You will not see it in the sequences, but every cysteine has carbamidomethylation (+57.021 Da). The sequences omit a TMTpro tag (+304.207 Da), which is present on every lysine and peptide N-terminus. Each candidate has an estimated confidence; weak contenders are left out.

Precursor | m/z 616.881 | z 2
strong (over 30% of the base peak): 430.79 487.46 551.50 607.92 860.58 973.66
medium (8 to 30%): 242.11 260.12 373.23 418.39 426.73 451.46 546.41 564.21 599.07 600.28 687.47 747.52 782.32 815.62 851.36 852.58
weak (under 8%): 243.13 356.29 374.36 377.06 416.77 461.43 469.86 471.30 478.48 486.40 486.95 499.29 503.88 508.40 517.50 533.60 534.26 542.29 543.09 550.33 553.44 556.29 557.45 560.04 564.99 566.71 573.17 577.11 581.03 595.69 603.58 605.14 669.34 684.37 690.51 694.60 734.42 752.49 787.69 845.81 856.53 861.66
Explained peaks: 260.12 is y2+ +QL; 373.23 is y3+ +L; 486.40 is y4+ +I; 687.47 is y7+ +GSG; 815.62 is y8+ +Q; 418.39 is b1+ +I; 546.41 is b2+ +Q; 603.58 is b3+ +G; 690.51 is b4+ +S; 747.52 is b5+ +G; 860.58 is b6+ +I; 973.66 is b7+ +L; 242.11 is y2-H2O+; 356.29 is y3-NH3+; 607.92 is prec-H2O++; 374.36 is y3+ M+1; 861.66 is b6+ M+1
Top hit: IQGSGILQL
Reliability: 0.99
Alternatives: none
Calculated mass: 1231.7461 Da | Precursor neutral mass: 1231.747 Da | Peptide ends: one end was not made by the enzyme | Residues the ladder does not order: Q8-L9

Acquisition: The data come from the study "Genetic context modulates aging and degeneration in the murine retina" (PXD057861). Taxon: Mus musculus. Recorded for this sample: material: retina; mixed conditions: nine mouse strains at 4, 12 and 18 months, both sexes, plus pooled carrier channel. Digest: trypsin. Peptides were fragmented with CID and the spectra were recorded on Orbitrap Eclipse. Fragments were measured at unit resolution, so match them within 0.5 m/z.